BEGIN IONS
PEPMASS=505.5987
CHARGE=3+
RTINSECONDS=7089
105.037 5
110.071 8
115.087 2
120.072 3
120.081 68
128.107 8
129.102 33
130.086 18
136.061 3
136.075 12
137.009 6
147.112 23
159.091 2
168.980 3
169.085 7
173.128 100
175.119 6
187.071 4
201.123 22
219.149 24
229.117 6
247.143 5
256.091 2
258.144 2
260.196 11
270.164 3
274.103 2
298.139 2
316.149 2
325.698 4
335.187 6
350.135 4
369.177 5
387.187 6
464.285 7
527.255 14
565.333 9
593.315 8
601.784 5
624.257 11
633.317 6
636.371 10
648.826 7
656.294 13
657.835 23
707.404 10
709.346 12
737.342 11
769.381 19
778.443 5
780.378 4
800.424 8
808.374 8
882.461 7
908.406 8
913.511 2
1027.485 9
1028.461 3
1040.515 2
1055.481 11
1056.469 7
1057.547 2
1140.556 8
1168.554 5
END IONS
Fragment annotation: none made
Putative peptide: unknown

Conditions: The study covers Macaca mulatta and Rattus norvegicus. Recorded for this sample: material: dorsolateral prefrontal cortex; time: 25.3 years of age; age group: aged; extract: heat-stable fraction, total lysate (unenriched). The peptides result from digestion with trypsin. Source instrument: Q Exactive.